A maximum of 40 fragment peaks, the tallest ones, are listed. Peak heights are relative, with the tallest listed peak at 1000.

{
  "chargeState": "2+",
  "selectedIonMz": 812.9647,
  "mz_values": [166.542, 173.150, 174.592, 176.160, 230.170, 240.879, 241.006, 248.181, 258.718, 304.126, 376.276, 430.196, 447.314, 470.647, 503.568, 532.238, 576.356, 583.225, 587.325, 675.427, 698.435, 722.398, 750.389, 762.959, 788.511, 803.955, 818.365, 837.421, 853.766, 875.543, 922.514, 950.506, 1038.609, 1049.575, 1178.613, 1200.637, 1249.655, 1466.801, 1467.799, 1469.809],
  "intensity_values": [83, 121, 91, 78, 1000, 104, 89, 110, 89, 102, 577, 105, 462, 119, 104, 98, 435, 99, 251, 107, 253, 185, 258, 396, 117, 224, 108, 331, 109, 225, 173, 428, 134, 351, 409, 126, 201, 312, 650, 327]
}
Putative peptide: [TMT6plex]-EK[Succinyl]YSLVEAK[TMT6plex] (prob. 90%)
Modifications: a TMT 6/10/11-plex tag on the N-terminus, succinylation on K2 and a TMT 6/10/11-plex tag on K9; Monoisotopic mass: 1623.9125 Da; Precursor error: +1.4 ppm; Bonds covered: 7 of 8; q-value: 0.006; Measured neutral mass: 1623.915 Da; Residues whose order the peaks leave open: E1-K2
Marked peaks: intact tag 230.170, y1 376.276, y2 447.314, y3 576.356, b2 587.325, y4 675.427, a3 722.398, b3 750.389, y5 788.511, parent-H2O 2+ 803.955, b4 837.421, y6 875.543, a5 922.514, b5 950.506, y7 1038.609, b6 1049.575, b7 1178.613, b8 1249.655

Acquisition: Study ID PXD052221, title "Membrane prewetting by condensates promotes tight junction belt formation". The sample analysed here came from Canis lupus familiaris. Sample conditions: strain: MDCK-II. Proteins were subjected to digestion with trypsin. These spectra were measured on Orbitrap Fusion Lumos.